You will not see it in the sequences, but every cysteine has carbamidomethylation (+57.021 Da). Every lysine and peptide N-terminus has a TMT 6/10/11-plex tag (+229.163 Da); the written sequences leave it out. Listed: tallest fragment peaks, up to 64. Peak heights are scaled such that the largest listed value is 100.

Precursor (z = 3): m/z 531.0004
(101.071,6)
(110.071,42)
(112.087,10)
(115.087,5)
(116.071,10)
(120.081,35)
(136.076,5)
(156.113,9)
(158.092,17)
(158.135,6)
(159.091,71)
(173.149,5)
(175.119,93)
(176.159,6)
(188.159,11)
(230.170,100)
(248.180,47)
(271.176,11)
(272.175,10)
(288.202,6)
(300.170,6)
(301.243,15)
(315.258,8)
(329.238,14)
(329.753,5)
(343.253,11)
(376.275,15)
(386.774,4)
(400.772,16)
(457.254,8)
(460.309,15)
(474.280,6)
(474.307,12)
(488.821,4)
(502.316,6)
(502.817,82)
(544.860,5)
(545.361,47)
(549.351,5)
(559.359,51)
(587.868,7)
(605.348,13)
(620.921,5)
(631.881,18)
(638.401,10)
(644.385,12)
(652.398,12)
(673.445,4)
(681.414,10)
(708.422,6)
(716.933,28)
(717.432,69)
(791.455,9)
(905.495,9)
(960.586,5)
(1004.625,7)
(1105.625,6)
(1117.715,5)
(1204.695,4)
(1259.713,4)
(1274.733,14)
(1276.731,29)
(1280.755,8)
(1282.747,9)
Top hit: VKNFGIWLR
Reliability: 99%
Modified residues: only the fixed ones | Chemical formula: C71[13C]8H125N17[15N]2O15 | Calculated mass: 1589.9812 Da | Explained intensity: 56% | Cleavages seen: 8 of 8 | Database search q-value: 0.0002 | Measured neutral mass: 1589.979 Da | Order taken from the database: none
Annotation: imm R-NH3 (112.087); imm F (120.081); y1-NH3 (158.092); imm W (159.091); y1 (175.119); whole tag (230.170); y2-NH3 (271.176); internal-IW-CO (272.175); y2 (288.202); internal-IW (300.170); a1 (301.243); b1 (329.238); b3^2 (400.772); y3-NH3 (457.254); y3 (474.280); b4^2 (474.307); b5^2 (502.817); b6^2 (559.359); y8^2 (631.881); y5 (644.385); b7^2 (652.398); y6 (791.455); y7 (905.495); b5 (1004.625); b6 (1117.715)

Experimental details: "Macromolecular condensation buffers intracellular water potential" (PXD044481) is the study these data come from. Sampled organism(s): Mus musculus. Sample conditions: material: primary lung fibroblasts; tmt channels: control, hypoosmotic, hyperosmotic, low temperature, high temperature (duplicates) mixed in one run. For digestion, trypsin was used. The instrument was Q Exactive, and the fragmentation method was HCD.